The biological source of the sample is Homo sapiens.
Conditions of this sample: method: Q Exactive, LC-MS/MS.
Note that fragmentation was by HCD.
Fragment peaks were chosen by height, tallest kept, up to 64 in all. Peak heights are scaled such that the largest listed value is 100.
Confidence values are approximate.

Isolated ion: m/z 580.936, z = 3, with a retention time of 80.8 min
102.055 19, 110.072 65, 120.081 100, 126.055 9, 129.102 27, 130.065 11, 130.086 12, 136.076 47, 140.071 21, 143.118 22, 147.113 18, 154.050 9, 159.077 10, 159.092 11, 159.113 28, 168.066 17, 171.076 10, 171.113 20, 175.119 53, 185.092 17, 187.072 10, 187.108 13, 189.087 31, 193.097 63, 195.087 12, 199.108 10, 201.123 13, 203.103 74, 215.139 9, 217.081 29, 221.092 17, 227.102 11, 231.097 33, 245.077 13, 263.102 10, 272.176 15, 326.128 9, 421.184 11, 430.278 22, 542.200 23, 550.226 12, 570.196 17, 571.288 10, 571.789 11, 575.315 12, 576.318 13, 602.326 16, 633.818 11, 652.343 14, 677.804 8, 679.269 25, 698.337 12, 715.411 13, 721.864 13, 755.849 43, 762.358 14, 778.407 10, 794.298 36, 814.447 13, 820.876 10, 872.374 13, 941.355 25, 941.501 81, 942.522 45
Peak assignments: 102.055 -> imm. E | 110.072 -> imm. H | 175.119 -> y1 | 203.103 -> a2 | 231.097 -> b2 | 326.128 -> int(MGH) | 421.184 -> int(GHPE) | 430.278 -> y4 | 602.326 -> y6 | 633.818 -> y12 2+ | 698.337 -> y13 2+ | 715.411 -> y7 | 755.849 -> y14 2+ | 941.501 -> y9
Best candidate: TEDEMGHPEIGDAIAR (almost certain)
Chemical formula: C71H113N21O28S
Calculated mass: 1739.7785 Da
Intensity explained: 32%
Cleavages seen: 8 of 15
Protein: Farnesyl pyrophosphate synthase (FDPS, P14324)